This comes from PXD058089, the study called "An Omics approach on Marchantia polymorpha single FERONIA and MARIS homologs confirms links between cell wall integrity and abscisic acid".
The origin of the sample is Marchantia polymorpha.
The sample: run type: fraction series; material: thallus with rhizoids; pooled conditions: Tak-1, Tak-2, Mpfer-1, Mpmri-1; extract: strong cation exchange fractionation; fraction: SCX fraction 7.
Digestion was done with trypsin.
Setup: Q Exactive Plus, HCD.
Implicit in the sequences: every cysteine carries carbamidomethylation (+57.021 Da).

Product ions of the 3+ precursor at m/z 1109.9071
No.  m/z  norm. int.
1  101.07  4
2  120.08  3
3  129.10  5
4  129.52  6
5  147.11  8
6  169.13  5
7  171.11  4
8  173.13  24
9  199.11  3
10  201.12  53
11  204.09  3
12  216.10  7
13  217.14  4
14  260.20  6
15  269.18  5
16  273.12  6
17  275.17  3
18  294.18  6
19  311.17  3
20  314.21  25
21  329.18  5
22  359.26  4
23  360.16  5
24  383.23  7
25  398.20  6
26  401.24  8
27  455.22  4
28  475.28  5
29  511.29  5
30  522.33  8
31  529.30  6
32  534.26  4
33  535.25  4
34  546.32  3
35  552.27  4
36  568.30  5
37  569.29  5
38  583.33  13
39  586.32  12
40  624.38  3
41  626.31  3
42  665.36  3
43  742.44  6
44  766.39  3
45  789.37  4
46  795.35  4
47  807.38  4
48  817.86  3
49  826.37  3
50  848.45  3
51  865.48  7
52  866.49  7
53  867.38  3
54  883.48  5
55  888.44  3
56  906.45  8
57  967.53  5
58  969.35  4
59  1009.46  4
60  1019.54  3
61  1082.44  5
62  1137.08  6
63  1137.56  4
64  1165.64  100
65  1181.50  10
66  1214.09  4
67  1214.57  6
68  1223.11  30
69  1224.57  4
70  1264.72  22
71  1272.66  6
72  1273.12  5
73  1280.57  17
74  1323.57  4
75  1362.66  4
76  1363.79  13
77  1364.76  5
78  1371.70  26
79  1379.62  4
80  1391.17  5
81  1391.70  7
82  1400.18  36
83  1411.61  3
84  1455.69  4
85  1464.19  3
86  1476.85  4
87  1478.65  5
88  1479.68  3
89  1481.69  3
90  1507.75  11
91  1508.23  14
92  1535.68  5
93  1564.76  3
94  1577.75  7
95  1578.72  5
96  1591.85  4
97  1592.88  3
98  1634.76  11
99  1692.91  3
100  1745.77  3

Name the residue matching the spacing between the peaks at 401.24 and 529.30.
The peaks are 128.06 apart, matching glutamine (Q) with residue mass 128.06.

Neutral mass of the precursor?
3326.699 Da; that is (m/z − 1.00728) times 3.

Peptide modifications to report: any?
Negative.

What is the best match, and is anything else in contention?
1. SLISQGPTVGDVDGDGHTDIVVPTTSGSIYVLK | 99%

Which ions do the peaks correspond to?
101.07 [imm. Q], 129.10 [y1-18], 147.11 [y1], 171.11 [int(PT-28)], 173.13 [a2], 199.11 [int(PT)], 201.12 [b2], 216.10 [int(SQ)], 260.20 [y2], 273.12 [int(SQG)], 311.17 [int(ISQ-18)], 314.21 [b3], 329.18 [int(ISQ)], 359.26 [y3], 383.23 [b4-18], 401.24 [b4], 511.29 [b5-18], 522.33 [y4], 529.30 [b5], 568.30 [b6-18], 569.29 [b6-17], 583.33 [y11(2+)], 586.32 [b6], 665.36 [b7-18], 865.48 [b9-18], 866.49 [y8], 883.48 [b9], 967.53 [y9], 1137.08 [y22(2+)], 1137.56 [b12-17], 1165.64 [y11], 1214.09 [y24-18(2+)], 1223.11 [y24(2+)], 1264.72 [y12], 1272.66 [y25(2+)], 1363.79 [y13], 1371.70 [y27(2+)], 1391.70 [y28-17(2+)], 1400.18 [y28(2+)], 1476.85 [y14], 1481.69 [b16-17], 1507.75 [y30(2+)], 1692.91 [y16]

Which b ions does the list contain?
b2, b3, b4, b5, b6 and b9.

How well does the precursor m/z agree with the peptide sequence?
The error is +3.4 ppm relative to the theoretical m/z of 1109.9033.